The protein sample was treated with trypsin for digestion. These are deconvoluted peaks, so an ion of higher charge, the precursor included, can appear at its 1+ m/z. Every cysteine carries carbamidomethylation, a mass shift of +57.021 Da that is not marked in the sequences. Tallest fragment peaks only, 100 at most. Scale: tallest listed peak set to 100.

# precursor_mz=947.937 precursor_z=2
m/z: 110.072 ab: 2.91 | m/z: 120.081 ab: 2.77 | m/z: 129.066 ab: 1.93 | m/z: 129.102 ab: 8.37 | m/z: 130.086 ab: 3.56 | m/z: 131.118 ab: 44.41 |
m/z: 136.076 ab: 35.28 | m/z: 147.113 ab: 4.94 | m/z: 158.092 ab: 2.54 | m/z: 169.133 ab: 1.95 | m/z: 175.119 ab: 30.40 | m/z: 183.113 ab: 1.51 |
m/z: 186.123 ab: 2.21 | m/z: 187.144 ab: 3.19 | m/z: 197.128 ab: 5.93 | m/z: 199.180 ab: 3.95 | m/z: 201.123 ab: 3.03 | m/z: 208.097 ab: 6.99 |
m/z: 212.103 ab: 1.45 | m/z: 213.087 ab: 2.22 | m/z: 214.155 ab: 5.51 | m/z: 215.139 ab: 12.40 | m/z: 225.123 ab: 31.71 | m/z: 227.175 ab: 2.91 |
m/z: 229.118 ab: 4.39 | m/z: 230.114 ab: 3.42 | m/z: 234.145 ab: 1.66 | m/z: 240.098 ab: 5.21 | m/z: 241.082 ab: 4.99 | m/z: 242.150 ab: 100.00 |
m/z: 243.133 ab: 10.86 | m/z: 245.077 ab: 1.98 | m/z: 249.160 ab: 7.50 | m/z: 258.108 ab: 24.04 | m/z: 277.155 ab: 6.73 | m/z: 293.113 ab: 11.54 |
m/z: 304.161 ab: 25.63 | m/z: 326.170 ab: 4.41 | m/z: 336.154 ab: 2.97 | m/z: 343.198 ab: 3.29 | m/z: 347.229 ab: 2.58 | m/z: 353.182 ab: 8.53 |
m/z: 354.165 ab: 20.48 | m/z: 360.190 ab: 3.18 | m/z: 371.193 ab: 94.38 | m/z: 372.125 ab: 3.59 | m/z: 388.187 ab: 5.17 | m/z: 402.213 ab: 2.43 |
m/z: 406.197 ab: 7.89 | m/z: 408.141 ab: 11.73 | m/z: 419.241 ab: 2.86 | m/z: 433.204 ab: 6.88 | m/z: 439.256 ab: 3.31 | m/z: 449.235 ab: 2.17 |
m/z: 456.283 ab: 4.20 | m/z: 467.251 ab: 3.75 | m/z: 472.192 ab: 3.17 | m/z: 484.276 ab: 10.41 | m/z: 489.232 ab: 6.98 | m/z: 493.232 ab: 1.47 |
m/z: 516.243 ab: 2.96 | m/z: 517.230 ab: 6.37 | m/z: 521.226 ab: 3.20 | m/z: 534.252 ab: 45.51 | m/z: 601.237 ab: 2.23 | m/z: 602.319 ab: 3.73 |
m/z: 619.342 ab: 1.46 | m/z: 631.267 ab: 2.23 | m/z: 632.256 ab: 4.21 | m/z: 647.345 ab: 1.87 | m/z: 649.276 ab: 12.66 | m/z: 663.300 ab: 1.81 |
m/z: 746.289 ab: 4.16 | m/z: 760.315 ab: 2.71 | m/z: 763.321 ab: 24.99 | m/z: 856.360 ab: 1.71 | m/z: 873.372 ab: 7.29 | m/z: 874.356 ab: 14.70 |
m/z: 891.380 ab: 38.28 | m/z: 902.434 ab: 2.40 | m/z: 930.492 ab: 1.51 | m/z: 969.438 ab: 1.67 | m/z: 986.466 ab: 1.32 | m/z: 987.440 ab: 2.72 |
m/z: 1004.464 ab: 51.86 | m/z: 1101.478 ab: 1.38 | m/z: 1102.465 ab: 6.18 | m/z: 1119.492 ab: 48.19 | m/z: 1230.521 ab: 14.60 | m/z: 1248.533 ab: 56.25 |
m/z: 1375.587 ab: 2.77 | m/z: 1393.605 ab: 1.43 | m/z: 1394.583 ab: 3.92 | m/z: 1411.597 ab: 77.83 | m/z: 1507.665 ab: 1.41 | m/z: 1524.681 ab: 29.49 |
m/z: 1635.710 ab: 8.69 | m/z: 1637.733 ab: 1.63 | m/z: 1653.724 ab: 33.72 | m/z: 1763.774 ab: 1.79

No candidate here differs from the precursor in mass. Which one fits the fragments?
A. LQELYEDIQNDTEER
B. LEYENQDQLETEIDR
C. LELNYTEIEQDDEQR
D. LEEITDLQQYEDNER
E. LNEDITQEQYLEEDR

Best fit: A
The b and y ion matches total 17 for A, 5 for B, 3 for C, 4 for D and 2 for E.

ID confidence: 99%
Assigned peaks: imm Y (136.076), y1-NH3 (158.092), y1 (175.119), DI-CO internal (201.123), a2 (214.155), EL-CO internal (215.139), b2-NH3 (225.123), DI internal (229.118), QE-CO internal (230.114), QE-H2O internal (240.098), b2 (242.150), EL internal (243.133), ED internal (245.077), LY-CO internal (249.160), QE internal (258.108), LY internal (277.155), YE internal (293.113), y2 (304.161), a3 (343.198), b3-H2O (353.182), b3-NH3 (354.165), b3 (371.193), ELY-H2O internal (388.187), ELY internal (406.197), YED internal (408.141), y3 (433.204), a4 (456.283), b4-NH3 (467.251), b4 (484.276), y4-H2O (516.243), y4-NH3 (517.230), LYED internal (521.226), y4 (534.252), a5 (619.342), y5-H2O (631.267), y5-NH3 (632.256), b5 (647.345), y5 (649.276), y6-NH3 (746.289), y6 (763.321), y7-H2O (873.372), y7-NH3 (874.356), y7 (891.380), y8-NH3 (987.440), y8 (1004.464), y9-H2O (1101.478), y9-NH3 (1102.465), y9 (1119.492), y10-H2O (1230.521), y10 (1248.533), y11-NH3 (1394.583), y11 (1411.597), y12-NH3 (1507.665), y12 (1524.681), y13-H2O (1635.710), y13 (1653.724), y14-H2O (1763.774)